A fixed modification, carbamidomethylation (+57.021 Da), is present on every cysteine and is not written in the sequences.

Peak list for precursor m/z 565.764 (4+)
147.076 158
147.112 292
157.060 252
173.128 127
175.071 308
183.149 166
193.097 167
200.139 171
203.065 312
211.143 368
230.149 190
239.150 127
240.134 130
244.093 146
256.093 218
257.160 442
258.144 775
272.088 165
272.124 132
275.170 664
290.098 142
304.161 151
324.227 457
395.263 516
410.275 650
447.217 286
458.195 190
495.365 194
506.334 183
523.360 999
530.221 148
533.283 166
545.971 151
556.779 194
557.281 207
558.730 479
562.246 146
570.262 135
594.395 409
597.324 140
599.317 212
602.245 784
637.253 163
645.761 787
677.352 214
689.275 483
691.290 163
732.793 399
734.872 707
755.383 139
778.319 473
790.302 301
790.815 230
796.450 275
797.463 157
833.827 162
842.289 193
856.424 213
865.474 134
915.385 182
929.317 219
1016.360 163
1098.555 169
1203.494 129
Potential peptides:
- KAPLLASDSSSSGGSHSEDGDQK, secure
Mods: none | Molecular formula: C90H146N28O40 | Calculated monoisotopic mass: 2259.0251 Da | Bond coverage: 18 of 22 | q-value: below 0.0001 | Species: Homo sapiens
Fragment assignments: internal SS-CO (147.076), y1 (147.112), internal SS-H2O (157.060), internal SS (175.071), internal PL-CO (183.149), b2 (200.139), internal SD (203.065), internal PL (211.143), internal DQ (244.093), y2-H2O (257.160), y2-NH3 (258.144), internal SDS-H2O (272.088), y2 (275.170), internal SDS (290.098), internal PLL (324.227), internal APLL (395.263), b4 (410.275), y4 (447.217), y8++ (458.195), a5 (495.365), b5-NH3 (506.334), b5 (523.360), y10++ (530.221), y11++ (558.730), y5 (562.246), b6 (594.395), internal PLLASD (597.324), y12++ (602.245), y13-NH3++ (637.253), y13++ (645.761), y14++ (689.275), y6 (691.290), y15++ (732.793), y7 (778.319), y16++ (790.302), b8 (796.450), y17++ (833.827), b9-H2O (865.474), y8 (915.385), y12 (1203.494)

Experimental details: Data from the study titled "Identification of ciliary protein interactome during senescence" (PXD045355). The analysed material came from Homo sapiens. Sample details: strain: RPTEC/TERT1; material: renal proximal tubular epithelial cells; genotype: APEX2 only; extract: streptavidin enrichment of biotinylated proteins. Proteins were proteolysed with trypsin. Data were collected on Q Exactive.